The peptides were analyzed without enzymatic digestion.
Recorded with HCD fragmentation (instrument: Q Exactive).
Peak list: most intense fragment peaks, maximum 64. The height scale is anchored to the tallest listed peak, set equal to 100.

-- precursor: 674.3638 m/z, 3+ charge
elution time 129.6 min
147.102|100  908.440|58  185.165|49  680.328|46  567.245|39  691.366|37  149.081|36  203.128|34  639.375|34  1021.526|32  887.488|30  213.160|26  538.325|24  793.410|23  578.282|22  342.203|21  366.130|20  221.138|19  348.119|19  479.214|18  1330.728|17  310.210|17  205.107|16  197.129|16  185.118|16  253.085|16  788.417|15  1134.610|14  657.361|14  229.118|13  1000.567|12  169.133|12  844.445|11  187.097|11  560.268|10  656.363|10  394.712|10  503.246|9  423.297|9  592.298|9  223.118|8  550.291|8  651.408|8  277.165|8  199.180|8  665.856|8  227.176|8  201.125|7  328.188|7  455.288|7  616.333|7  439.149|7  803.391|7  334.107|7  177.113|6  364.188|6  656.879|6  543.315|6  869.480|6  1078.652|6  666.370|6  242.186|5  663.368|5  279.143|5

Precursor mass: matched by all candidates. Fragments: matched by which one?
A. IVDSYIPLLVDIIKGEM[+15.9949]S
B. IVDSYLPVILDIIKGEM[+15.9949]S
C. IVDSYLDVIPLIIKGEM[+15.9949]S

The answer is IVDSYLPVILDIIKGEM[+15.9949]S, option B. Matched fragment ions of the b and y series: 13 for A, 16 for B and 11 for C.

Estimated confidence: 0.90
Ions assigned: 169.133 int. PV-CO, 185.165 a2+, 197.129 int. PV, 199.180 int. IL-CO, 201.125 int. LD-CO, 213.160 b2+, 227.176 int. IL, 229.118 int. LD, 242.186 int. IK, 253.085 y2+, 310.210 int. LPV, 328.188 b3+, 334.107 int. GEM[+15.9949], 342.203 int. ILD, 348.119 int. DSY-H2O, 364.188 int. SYL, 366.130 int. DSY, 423.297 int. LPVI, 439.149 y4+, 455.288 int. ILDI, 479.214 int. DSYL, 503.246 y5-CH4SO+, 538.325 int. PVILD, 550.291 a5+, 560.268 b5-H2O+, 567.245 y5+, 578.282 b5+, 616.333 y6-CH4SO+, 651.408 int. PVILDI, 657.361 y12-NH3++, 663.368 a6+, 680.328 y6+, 691.366 b6+, 788.417 b7+, 793.410 y7+, 844.445 y8-CH4SO+, 869.480 b8-H2O+, 887.488 b8+, 908.440 y8+, 1000.567 b9+, 1021.526 y9+, 1134.610 y10+, 1330.728 y12+